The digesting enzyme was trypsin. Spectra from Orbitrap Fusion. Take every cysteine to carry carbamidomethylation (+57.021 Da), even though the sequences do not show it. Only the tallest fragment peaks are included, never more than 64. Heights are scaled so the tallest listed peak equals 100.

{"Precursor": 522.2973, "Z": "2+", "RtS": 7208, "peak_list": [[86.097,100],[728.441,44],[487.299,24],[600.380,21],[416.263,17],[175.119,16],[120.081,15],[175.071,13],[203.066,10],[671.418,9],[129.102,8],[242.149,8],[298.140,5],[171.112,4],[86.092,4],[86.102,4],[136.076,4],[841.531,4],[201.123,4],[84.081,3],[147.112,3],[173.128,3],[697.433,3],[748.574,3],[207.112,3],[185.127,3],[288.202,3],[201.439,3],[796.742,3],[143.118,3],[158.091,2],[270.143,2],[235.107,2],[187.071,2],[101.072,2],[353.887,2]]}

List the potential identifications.
1. DSLGALAGAIR (confidence 99%)

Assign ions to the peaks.
175.119 [y1] | 288.202 [y2] | 416.263 [y4] | 487.299 [y5] | 600.380 [y6] | 671.418 [y7] | 728.441 [y8] | 841.531 [y9] | 203.066 [b2] | 158.091 [y1-NH3] | 298.140 [b3-H2O] | 175.071 [a2] | 143.118 [int(LG-CO)] | 171.112 [int(LG)] | 173.128 [int(SL-CO)] | 185.127 [int(AL)] | 201.123 [int(SL)] | 242.149 [int(LGA)] | 86.097 [immonium L/I]

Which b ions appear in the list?
b2.

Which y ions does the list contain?
y1, y2, y4, y5, y6, y7, y8 and y9.

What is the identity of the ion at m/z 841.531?
m/z 841.531 = y9; the last 9 residues (LGALAGAIR), charge 1+.

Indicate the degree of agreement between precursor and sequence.
With a calculated m/z of 522.2958, the error comes to +2.8 ppm.